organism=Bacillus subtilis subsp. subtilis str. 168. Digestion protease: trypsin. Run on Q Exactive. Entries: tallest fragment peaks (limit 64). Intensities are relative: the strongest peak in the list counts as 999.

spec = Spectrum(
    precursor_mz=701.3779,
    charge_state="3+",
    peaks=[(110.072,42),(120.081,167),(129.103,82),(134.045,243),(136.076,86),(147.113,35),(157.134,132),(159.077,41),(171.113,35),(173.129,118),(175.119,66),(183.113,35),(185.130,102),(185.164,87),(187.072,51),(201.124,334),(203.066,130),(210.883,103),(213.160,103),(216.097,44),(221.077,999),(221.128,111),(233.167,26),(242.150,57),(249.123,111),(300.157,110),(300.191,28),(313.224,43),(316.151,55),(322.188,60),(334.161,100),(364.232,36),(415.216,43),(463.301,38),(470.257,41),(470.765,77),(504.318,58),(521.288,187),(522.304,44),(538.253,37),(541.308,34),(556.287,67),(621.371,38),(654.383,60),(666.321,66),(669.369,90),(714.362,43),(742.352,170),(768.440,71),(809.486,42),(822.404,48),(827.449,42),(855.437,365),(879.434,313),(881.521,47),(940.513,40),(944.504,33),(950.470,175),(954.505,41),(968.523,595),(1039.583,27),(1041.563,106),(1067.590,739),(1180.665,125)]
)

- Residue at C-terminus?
  Residue: arginine (R).

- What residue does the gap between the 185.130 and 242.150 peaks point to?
  The match is glycine (G): gap 57.020, residue mass 57.021.

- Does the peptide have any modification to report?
  Nope.

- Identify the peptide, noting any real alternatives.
    ALGVEALIVTNAAGGVNTEFR (0.99)

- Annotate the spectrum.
  175.119 y1 | 322.188 y2 | 666.321 y5 | 822.404 y7 | 879.434 y8 | 950.470 y9 | 185.130 b2 | 242.150 b3 | 470.257 b5 | 654.383 b7 | 157.134 a2 | 120.081 imm F

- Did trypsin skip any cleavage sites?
  Missed sites: 0.

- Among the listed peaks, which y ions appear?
  y1, y2, y5, y7, y8 and y9.